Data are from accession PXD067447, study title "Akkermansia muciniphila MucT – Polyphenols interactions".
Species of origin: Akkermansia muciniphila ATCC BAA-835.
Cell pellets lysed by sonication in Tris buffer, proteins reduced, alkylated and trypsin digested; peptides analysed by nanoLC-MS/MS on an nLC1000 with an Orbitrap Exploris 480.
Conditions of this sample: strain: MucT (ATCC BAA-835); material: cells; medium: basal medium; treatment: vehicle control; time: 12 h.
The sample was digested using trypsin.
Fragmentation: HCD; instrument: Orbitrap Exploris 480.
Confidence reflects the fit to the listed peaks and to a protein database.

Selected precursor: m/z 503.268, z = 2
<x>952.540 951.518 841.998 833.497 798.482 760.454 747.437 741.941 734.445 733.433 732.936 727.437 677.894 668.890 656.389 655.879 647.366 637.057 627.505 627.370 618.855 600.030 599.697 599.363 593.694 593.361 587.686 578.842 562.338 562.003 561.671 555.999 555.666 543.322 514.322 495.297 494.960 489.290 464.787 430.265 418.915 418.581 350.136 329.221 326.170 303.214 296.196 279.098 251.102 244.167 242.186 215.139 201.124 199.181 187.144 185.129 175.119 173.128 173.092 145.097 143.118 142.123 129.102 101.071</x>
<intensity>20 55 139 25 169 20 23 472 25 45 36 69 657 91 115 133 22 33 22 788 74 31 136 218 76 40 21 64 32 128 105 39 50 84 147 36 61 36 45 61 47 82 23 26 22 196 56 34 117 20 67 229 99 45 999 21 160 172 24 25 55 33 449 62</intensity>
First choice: DYALPLGEK (confidence 90%)
Modifications: none; Calculated mass: 1004.5179 Da; Backbone bonds with an ion: 2 of 8; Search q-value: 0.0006; Species: Akkermansia muciniphila; Observed mass: 1004.521 Da; Order taken from the database: D1-Y2, L4-K9
Identified fragments:
727.437 y7
279.098 b2
350.136 b3
129.102 y1-H2O
251.102 a2